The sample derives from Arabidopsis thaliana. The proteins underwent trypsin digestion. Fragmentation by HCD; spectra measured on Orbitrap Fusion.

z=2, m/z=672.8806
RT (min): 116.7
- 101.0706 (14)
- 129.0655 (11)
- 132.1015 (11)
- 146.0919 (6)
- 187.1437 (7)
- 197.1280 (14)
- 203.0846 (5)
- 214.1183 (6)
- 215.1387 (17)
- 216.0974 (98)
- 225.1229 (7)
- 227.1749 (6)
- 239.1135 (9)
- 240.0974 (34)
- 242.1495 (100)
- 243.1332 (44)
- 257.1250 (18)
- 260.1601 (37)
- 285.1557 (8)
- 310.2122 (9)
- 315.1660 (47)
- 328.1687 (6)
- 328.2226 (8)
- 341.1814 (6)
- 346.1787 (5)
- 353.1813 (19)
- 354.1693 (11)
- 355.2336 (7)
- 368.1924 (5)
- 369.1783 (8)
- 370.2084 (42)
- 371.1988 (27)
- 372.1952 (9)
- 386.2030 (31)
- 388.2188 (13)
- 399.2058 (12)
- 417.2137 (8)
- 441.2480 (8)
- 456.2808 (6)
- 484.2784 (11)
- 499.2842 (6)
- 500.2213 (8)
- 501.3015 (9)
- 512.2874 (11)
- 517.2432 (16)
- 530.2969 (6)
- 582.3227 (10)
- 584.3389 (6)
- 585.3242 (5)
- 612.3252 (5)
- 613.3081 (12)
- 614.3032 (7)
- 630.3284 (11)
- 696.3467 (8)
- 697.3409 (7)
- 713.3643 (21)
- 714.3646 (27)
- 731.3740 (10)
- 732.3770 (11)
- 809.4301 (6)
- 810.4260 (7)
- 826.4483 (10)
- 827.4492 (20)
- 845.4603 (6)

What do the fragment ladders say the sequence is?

The neutral mass calculated from the precursor m/z 672.8806 and charge 2+ is 1343.747 Da.

From a start of water plus a proton (19.018), the y ions read from the C-terminal end:
y1 132.1015: +113.0837 = L/I
y2 260.1601: +128.0586 = Q
y3 388.2188: +128.0587 = Q
y4 501.3015: +113.0827 = L/I
MH+ minus the last y ion: 843.45 = an open gap

The b series goes from the N-terminus, and its starting value is a proton (1.007):
b2 216.0974: +215.0901 = a gap that fits N + T, or Q + S (order open)
b3 315.1660: +99.0686 = V
b4 386.2030: +71.0370 = A
b5 517.2432: +131.0402 = M
b6 630.3284: +113.0852 = L/I
b7 731.3740: +101.0456 = T

The complement of y 501.3015 lies 113.09 from b 731.3740: L/I

Result: [215.0901]VAMLTLLQQL, incomplete where a mass is shown. Each L may be isoleucine.

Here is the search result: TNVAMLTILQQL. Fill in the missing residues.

215.0901: TN, 215.091 by calculation
Total: 1343.748 Da calculated, 1343.747 Da from the precursor.

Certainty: confident
Ion assignments: y1 (132.1015) | y2 (260.1601) | y3 (388.2188) | y4 (501.3015) | b2 (216.0974) | b3 (315.1660) | b4 (386.2030) | b5 (517.2432) | b6 (630.3284) | b7 (731.3740) | y2-H2O (242.1495) | y2-NH3 (243.1332) | y3-H2O (370.2084) | y4-NH3 (484.2784) | b4-H2O (368.1924) | b4-NH3 (369.1783) | b5-NH3 (500.2213) | b7-H2O (713.3643) | b8-H2O (826.4483) | LT-CO internal (187.1437) | LT-H2O internal (197.1280) | AM internal (203.0846) | NV internal (214.1183) | LT internal (215.1387) | IL internal (227.1749) | QQ internal (257.1250) | NVA internal (285.1557) | LTI-H2O internal (310.2122) | MLT-H2O internal (328.1687) | LTI internal (328.2226) | MLT internal (346.1787) | ILQ internal (355.2336) | AMLT internal (417.2137) | TILQ internal (456.2808) | Imm-Q (101.0706)